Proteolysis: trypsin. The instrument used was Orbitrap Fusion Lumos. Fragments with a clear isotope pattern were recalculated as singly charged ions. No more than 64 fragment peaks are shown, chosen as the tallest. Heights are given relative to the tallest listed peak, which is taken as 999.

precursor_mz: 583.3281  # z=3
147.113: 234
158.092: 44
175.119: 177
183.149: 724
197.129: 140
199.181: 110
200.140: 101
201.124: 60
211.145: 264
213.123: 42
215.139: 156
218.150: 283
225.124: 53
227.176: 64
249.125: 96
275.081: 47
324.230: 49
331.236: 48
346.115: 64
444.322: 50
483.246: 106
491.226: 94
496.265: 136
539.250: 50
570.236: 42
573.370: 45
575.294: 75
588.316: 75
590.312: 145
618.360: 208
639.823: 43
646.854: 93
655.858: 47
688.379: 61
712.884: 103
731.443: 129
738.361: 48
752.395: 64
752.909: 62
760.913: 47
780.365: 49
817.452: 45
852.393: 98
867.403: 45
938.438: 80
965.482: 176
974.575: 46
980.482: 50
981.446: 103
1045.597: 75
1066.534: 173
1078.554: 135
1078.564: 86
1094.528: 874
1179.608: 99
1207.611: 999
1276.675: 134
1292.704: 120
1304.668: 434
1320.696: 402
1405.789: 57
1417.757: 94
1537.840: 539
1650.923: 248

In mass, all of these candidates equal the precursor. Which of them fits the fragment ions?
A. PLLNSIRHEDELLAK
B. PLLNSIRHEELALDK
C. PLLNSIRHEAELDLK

Candidate A: PLLNSIRHEDELLAK. The number of matched b and y ions is 15 for A, 8 for B and 8 for C.

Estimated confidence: very high
Fragment annotation: 147.113 = y1+; 218.150 = y2+; 331.236 = y3+; 444.322 = y4+; 573.370 = y5+; 688.379 = y6+; 655.858 = y11++; 712.884 = y12++; 1537.840 = y13+; 1650.923 = y14+; 211.145 = b2+; 324.230 = b3+; 588.316 = b10++; 1304.668 = b11+; 1417.757 = b12+; 200.140 = y2-H2O+; 201.124 = y2-NH3+; 1292.704 = y11-H2O+; 646.854 = y11-H2O++; 760.913 = y13-NH3++; 817.452 = y14-NH3++; 183.149 = a2+; 1276.675 = a11+